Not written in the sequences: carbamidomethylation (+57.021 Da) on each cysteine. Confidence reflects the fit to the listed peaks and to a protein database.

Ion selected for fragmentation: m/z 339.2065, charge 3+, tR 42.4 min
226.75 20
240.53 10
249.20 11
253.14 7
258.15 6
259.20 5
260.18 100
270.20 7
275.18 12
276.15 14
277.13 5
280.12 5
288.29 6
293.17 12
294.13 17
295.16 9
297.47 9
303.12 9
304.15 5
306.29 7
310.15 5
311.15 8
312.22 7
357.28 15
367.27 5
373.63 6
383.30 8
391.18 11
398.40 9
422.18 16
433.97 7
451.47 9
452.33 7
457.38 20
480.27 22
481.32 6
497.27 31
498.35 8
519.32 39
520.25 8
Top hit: LRLNPFQK [99%]
PTMs: none | Formula: C47H78N14O11 | Calculated mass: 1014.5974 Da | Share of listed intensity explained: 48% | Backbone bonds with an ion: 5 of 7 | Source protein: 60S ribosomal protein L4 (TCDM_04279, V5BH60) | Location: 386-393 | Measured neutral mass: 1014.598 Da | Residues the ladder does not order: L1-R2, Q7-K8
Ions assigned: b4++ = 249.20; b2-NH3 = 253.14; y2-NH3 = 258.15; y4++ = 260.18; b2 = 270.20; y2 = 275.18; b3 = 383.30; y3 = 422.18; b4 = 497.27; b4 isotope = 498.35; y4 = 519.32; y4 isotope = 520.25

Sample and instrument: Sample origin: Trypanosoma cruzi Dm28c. Sample details: strain: Dm28c; genotype: wild type. Digestion was done with trypsin. Acquisition instrument: LTQ Orbitrap XL ETD. Expect fragment mass errors of up to 0.5 m/z.